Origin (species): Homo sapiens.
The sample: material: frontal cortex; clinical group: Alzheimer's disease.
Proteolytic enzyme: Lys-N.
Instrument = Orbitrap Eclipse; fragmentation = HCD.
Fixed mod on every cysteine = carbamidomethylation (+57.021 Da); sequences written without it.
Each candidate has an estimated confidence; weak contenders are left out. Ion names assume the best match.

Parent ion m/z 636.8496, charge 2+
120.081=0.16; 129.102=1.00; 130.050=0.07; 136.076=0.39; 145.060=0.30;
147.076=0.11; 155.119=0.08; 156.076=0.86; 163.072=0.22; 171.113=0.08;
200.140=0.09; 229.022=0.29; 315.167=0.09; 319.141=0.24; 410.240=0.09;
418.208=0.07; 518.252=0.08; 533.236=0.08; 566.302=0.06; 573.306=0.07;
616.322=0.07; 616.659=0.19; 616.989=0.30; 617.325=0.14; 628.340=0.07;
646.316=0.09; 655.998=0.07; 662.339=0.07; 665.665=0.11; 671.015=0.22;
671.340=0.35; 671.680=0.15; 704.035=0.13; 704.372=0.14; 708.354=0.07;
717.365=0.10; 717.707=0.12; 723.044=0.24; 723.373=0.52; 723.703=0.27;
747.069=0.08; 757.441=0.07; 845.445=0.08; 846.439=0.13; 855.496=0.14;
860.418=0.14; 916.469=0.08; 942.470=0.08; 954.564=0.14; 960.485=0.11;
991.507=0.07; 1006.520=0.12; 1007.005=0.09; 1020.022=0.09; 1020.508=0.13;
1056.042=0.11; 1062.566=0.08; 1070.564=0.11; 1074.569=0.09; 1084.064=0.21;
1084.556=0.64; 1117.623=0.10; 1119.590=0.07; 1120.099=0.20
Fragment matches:
156.08  y1 +H
319.14  y2 +Y
418.21  y3 +V
533.24  y4 +D
646.32  y5 +I
846.44  y7 +SI
960.49  y8 +N
200.14  b2 +KA
855.50  b8
954.56  b9 +V
1117.62  b10 +Y
942.47  y8-H2O
410.24  b4-NH3
628.34  prec-NH3²⁺
315.17  int(LNS)
136.08  immonium Y
Peptide call: KALNSIIDVYH 0.99
Formula: C58H93N15O17
Precursor mass error: -2.2 ppm
Taxon: Homo sapiens
Order not shown by the fragments: K1-A2, S5-I6